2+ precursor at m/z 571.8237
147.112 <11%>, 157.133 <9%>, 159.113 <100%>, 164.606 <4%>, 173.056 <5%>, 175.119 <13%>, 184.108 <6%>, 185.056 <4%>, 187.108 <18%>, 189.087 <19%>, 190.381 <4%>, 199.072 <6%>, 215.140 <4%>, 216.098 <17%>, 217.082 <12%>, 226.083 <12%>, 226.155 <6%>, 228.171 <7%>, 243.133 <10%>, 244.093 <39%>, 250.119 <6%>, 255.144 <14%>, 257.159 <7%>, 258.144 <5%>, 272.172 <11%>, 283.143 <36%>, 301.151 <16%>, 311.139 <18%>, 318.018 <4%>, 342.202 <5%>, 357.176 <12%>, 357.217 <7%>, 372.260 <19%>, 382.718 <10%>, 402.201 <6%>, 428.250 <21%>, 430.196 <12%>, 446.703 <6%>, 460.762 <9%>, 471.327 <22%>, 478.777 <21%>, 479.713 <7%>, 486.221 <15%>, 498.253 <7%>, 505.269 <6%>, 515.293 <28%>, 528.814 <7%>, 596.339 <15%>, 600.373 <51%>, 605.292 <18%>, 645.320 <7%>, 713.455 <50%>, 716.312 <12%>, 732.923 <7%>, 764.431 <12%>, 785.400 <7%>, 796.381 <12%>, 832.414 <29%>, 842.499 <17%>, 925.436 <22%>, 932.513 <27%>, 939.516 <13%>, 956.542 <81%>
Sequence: SVNEIEVKPK
Chance of being right: 0.99
Lower-ranked matches: none found
Modifications: none; Theoretical neutral mass: 1141.6343 Da; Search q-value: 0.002; Observed mass: 1141.633 Da; Residues whose order the peaks leave open: S1-V2, K8-P9
Peak labels: y1 = 147.112, a2 = 159.113, b2 = 187.108, internal-EI-CO = 215.140, internal-NE-CO = 216.098, internal-NE-H2O = 226.083, y2-H2O = 226.155, internal-VK = 228.171, internal-EI = 243.133, internal-NE = 244.093, b3-H2O = 283.143, b3 = 301.151, internal-IEV = 342.202, internal-NEI = 357.176, y3 = 372.260, a4 = 402.201, b4 = 430.196, y4 = 471.327, y8++ = 478.777, internal-NEIE = 486.221, y5 = 600.373, y6 = 713.455, y7 = 842.499, y8-NH3 = 939.516, y8 = 956.542

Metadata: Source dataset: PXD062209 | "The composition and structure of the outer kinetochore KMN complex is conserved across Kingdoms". The origin of the sample is Arabidopsis thaliana. Experimental condition: material: cell suspension culture; extract: GSrhino affinity purification, on-bead digest. The enzyme used for digestion was trypsin. The measurements were made on Q Exactive.